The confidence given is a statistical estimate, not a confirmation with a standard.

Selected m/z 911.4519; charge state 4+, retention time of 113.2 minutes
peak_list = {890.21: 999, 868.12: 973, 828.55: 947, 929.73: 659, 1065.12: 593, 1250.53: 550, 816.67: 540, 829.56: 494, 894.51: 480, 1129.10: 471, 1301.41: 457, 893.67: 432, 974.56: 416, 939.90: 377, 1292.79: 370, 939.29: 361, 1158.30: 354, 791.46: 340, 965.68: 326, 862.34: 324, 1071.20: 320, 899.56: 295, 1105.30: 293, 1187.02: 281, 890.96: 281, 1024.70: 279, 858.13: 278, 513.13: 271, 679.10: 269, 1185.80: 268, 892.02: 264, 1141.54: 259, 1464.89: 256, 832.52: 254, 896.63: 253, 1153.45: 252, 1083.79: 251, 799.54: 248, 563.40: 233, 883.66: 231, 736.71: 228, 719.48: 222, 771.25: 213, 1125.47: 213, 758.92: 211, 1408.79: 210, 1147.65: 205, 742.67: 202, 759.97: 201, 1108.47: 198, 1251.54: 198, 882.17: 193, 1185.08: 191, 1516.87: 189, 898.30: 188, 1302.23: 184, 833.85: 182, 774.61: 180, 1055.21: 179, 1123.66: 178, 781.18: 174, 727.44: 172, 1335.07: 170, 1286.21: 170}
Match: unassigned
Observed mass: 3641.778 Da

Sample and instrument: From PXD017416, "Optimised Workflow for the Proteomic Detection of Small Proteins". Source organism: Bacillus subtilis subsp. subtilis str. 168. Sample details: strain: 168 trp+; material: cells; extract: Lys-C digest; method: LTQ Orbitrap Elite, CID. Ions fragmented via CID. Expect fragment mass errors of up to 0.5 m/z.